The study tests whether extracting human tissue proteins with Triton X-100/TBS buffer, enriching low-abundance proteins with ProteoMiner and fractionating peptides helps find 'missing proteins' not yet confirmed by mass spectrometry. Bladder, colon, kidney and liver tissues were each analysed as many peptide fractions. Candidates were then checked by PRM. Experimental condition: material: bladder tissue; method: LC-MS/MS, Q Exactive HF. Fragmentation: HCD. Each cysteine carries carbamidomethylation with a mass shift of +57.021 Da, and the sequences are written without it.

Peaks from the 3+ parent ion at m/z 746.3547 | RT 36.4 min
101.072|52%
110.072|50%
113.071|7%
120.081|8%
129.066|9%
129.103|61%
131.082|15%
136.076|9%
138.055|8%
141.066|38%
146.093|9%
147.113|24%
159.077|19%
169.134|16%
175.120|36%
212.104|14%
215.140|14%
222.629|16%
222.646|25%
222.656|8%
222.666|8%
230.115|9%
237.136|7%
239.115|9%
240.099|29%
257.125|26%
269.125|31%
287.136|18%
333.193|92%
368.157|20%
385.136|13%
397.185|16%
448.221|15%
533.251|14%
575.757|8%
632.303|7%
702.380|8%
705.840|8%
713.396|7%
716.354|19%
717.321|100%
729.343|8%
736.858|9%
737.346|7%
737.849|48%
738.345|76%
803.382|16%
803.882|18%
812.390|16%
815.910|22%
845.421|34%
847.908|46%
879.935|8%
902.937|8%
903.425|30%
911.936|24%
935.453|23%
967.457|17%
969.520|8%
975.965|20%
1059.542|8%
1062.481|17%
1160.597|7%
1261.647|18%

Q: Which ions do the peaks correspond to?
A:
101.072: immonium Q
129.103: y1-H2O
131.082: a2
141.066: b2-H2O
147.113: y1
159.077: b2
212.104: internal-TQ-H2O
215.140: internal-TI
230.115: internal-TQ
257.125: internal-QQ
269.125: b3-H2O
287.136: b3
333.193: y2
385.136: internal-PGDD
397.185: b4-H2O
448.221: y3
717.321: y6
803.382: y14-H2O²⁺
803.882: y14-NH3²⁺
812.390: y14²⁺
815.910: y15-CH4SO²⁺
845.421: y7
847.908: y15²⁺
879.935: y16-CH4SO²⁺
902.937: y16-H2O²⁺
903.425: y16-NH3²⁺
911.936: y16²⁺
967.457: y17-NH3²⁺
975.965: y17²⁺
1059.542: y9
1160.597: y10
1261.647: y11

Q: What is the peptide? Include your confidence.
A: GTQQQAQSM[Oxidation]TTTIKPGDDWK
Match probability: 99%
Close rivals: none found

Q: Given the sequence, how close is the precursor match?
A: Expected m/z 746.3549; deviation -0.3 ppm.

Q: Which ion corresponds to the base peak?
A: m/z: 717.321 | Ion: y6 | Description: the last 6 residues (PGDDWK), charge 1+

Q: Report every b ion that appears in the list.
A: b2 and b3.